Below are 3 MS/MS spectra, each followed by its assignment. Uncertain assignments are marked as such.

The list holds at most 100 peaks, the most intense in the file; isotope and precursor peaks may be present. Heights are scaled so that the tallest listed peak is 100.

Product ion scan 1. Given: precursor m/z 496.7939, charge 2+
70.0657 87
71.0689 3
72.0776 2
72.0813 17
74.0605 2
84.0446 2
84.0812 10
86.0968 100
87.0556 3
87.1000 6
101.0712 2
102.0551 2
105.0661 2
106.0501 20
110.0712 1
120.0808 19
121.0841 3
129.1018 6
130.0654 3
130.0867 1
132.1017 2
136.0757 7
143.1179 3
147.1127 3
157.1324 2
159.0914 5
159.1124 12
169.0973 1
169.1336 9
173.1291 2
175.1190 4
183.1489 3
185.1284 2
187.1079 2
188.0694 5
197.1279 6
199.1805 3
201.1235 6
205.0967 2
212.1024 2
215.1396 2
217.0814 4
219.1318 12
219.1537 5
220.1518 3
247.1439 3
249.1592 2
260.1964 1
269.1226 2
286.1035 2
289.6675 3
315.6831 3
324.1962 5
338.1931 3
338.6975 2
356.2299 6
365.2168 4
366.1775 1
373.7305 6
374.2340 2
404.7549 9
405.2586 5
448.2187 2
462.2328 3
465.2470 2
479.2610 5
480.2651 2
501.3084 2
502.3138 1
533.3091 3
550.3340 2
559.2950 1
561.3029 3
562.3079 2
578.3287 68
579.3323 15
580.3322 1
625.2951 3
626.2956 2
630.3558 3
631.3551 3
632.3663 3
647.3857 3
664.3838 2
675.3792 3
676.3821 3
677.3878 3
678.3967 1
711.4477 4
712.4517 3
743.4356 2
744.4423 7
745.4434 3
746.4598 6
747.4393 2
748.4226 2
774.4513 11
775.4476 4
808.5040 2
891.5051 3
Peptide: VPIGPNPVLS (prob. 0.99)
Modified residues: none
Share of listed intensity explained: 62%
Peak assignments: 70.0657 (imm(P)), 71.0689 (imm(P) isotope), 72.0813 (imm(V)), 86.0968 (imm(L/I)), 87.0556 (imm(N)), 87.1000 (imm(L/I) isotope), 106.0501 (y1), 169.1336 (a2), 197.1279 (b2), 201.1235 (y2-H2O), 212.1024 (internal PN), 219.1318 (y2), 269.1226 (internal GPN), 365.2168 (internal PIGP), 366.1775 (internal GPNP), 479.2610 (internal PIGPN), 480.2651 (internal PIGPN isotope), 550.3340 (a6), 561.3029 (b6-NH3), 562.3079 (b6-NH3 isotope), 578.3287 (b6), 579.3323 (b6 isotope), 580.3322 (b6 2nd isotope), 647.3857 (a7), 675.3792 (b7), 774.4513 (b8), 775.4476 (b8 isotope)

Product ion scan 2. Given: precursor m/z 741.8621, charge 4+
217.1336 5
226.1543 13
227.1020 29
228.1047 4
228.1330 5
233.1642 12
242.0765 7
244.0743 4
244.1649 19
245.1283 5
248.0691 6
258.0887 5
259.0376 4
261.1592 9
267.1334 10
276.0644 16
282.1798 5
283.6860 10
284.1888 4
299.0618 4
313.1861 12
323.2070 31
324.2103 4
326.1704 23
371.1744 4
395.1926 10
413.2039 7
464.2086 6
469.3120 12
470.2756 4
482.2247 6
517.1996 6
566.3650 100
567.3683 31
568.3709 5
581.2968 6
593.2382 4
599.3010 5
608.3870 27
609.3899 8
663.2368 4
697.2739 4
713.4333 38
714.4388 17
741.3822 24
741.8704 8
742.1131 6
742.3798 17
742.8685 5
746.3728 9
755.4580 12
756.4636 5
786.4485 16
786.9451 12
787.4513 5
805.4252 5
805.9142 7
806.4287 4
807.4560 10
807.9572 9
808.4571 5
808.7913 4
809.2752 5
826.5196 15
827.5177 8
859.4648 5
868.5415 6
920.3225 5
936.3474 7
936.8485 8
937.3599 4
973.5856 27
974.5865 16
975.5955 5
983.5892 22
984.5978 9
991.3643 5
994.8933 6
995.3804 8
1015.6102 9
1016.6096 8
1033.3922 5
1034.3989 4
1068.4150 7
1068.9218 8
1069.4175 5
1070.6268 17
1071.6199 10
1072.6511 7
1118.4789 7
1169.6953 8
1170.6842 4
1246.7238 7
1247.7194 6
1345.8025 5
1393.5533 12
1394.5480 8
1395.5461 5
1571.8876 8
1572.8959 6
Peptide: DC(cam)GC(cam)K(ac)PC(cam)IC(cam)TVPEVSSVFIFPPKPK (prob. 0.30)
Peak assignments: 226.1543 (y2-H2O), 244.1649 (y2), 248.0691 (a2), 276.0644 (b2), 283.6860 (y5++), 284.1888 (y5++ isotope), 323.2070 (internal PPK), 324.2103 (internal PPK isotope), 326.1704 (internal VPE), 371.1744 (internal PC(cam)I), 413.2039 (internal PEVS), 469.3120 (y4), 470.2756 (internal FPPK), 517.1996 (b8++), 566.3650 (y5), 567.3683 (y5 isotope), 568.3709 (y5 2nd isotope), 599.3010 (internal PEVSSV), 663.2368 (b5), 697.2739 (b11++), 713.4333 (y6), 714.4388 (y6 isotope), 786.4485 (y14++), 786.9451 (y14++ isotope), 787.4513 (y14++ 2nd isotope), 826.5196 (y7), 827.5177 (y7 isotope), 920.3225 (b7), 973.5856 (y8), 974.5865 (y8 isotope), 975.5955 (y8 2nd isotope), 1033.3922 (b8), 1034.3989 (b8 isotope), 1072.6511 (y9), 1246.7238 (y11), 1247.7194 (y11 isotope), 1345.8025 (y12), 1393.5533 (b11), 1394.5480 (b11 isotope), 1395.5461 (b11 2nd isotope), 1571.8876 (y14), 1572.8959 (y14 isotope)

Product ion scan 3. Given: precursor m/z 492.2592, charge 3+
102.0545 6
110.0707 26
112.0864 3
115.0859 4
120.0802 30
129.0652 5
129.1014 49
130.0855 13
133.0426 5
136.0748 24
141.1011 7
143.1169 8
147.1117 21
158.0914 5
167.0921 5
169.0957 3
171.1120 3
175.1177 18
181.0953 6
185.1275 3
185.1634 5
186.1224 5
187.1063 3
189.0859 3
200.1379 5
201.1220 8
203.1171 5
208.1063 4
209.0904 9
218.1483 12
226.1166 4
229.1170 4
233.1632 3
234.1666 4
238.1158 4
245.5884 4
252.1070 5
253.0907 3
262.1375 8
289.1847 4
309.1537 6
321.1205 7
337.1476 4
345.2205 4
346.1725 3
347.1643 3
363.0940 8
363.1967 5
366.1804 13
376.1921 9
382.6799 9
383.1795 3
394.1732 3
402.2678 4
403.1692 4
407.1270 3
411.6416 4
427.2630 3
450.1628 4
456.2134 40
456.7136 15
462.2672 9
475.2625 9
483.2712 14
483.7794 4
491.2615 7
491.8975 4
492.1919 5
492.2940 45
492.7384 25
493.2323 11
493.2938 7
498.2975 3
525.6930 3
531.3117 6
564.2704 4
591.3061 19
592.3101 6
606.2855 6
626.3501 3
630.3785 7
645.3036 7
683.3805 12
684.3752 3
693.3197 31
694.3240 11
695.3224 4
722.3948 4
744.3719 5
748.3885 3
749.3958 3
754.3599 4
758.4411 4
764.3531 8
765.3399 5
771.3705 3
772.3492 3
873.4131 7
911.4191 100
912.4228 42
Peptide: (cam)-KQLAAGGVSDC(cam)LAK (prob. 0.50); else K(cam)QLAAGGVSDC(cam)LAK (prob. 0.35)
Same sequence; the site is what is uncertain.
Peak assignments for the first candidate: 129.1014 (y1-H2O), 130.0855 (y1-NH3), 133.0426 (imm(C(cam))), 147.1117 (y1), 186.1224 (b1), 200.1379 (y2-H2O), 201.1220 (y2-NH3), 218.1483 (y2), 347.1643 (y6++), 427.2630 (b3), 498.2975 (b4), 606.2855 (y5), 626.3501 (b6), 683.3805 (b7), 693.3197 (y6), 694.3240 (y6 isotope), 695.3224 (y6 2nd isotope)

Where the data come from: Protease used: trypsin. The mass spectrometer used was Q Exactive, with HCD as the fragmentation method.